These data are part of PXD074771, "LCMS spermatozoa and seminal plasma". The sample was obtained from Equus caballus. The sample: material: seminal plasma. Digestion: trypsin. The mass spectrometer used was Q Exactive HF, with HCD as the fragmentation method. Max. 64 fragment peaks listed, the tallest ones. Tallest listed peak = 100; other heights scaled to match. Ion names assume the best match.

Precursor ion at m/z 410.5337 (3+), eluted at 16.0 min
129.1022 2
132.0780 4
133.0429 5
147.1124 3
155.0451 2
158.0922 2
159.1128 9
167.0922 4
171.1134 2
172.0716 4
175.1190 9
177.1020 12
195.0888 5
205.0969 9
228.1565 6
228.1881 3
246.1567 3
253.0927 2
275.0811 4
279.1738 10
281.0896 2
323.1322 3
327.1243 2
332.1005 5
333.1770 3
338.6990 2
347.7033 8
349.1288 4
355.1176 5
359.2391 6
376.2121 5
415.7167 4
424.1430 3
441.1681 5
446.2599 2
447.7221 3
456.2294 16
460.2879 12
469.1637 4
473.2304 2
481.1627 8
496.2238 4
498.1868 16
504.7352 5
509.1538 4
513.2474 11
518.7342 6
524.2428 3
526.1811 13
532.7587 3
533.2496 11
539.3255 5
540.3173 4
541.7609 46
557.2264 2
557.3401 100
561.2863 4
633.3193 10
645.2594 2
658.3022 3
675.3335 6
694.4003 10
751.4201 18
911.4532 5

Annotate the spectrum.
imm(C(cam)) 133.0429
y1-NH3 158.0922
GH-CO internal 167.0922
GN internal 172.0716
y1 175.1190
a2 177.1020
GH internal 195.0888
b2 205.0969
y2 246.1567
NC(cam) internal 275.0811
y5++ 279.1738
GNC(cam) internal 332.1005
y6-H2O++ 338.6990
y6++ 347.7033
C(cam)GH internal 355.1176
y3 359.2391
y7++ 376.2121
y8++ 456.2294
y4 460.2879
NC(cam)GH internal 469.1637
y9-NH3++ 504.7352
y9++ 513.2474
y10-H2O++ 532.7587
y10-NH3++ 533.2496
y5-H2O 539.3255
y5-NH3 540.3173
y10++ 541.7609
y5 557.3401
y6 694.4003
y7 751.4201
y8 911.4532

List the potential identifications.
FGNC(cam)GHPTLAR (high, 99%)

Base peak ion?
m/z 557.3401, ion y5, the last 5 residues (PTLAR), charge 1+.

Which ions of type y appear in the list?
y1, y2, y3, y4, y5, y6, y7, y8, y9 and y10.

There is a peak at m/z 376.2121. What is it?
The peak at m/z 376.2121 belongs to y7++, i.e. the last 7 residues (GHPTLAR), charge 2+.